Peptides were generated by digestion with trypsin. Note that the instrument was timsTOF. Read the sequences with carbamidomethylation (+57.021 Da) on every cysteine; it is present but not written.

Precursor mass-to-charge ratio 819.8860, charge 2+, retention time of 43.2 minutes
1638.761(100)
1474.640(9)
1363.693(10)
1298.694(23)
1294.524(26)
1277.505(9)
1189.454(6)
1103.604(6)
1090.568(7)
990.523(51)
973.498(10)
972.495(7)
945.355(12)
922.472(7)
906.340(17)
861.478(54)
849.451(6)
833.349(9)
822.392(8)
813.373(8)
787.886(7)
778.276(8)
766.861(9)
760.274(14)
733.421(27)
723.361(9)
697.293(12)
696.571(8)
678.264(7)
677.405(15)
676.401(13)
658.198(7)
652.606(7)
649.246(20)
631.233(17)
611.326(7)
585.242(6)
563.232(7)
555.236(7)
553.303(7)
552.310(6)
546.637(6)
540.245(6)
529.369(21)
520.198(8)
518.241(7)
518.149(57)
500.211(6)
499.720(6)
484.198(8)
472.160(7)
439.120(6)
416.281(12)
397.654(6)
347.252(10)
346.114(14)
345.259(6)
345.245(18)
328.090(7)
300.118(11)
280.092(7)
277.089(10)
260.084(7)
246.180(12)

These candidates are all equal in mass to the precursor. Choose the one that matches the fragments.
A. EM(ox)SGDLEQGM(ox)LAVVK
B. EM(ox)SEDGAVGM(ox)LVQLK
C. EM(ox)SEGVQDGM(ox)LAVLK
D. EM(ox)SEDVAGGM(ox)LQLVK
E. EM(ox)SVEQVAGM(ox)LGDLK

The answer is A, EM(ox)SGDLEQGM(ox)LAVVK. Count the b and y ions that match: 14 for A, 1 for B, 3 for C, 3 for D and 1 for E.

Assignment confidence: very high, 99%
Marked peaks: y2 = 246.180 | int SGD = 260.084 | b2 = 277.089 | b3-CH4SO = 300.118 | y3 = 345.245 | y4 = 416.281 | b5-H2O = 518.149 | y5 = 529.369 | y10++ = 552.310 | b6-H2O = 631.233 | b6 = 649.246 | y6 = 676.401 | y7 = 733.421 | b7-H2O = 760.274 | b7 = 778.276 | precursor-CH4SO++ = 787.886 | y8 = 861.478 | b8 = 906.340 | b9-H2O = 945.355 | y9-H2O = 972.495 | y9-NH3 = 973.498 | y9 = 990.523 | y10 = 1103.604 | b12-NH3 = 1277.505 | b12 = 1294.524 | y13-CH4SO = 1298.694 | b14-H2O = 1474.640 | precursor = 1638.761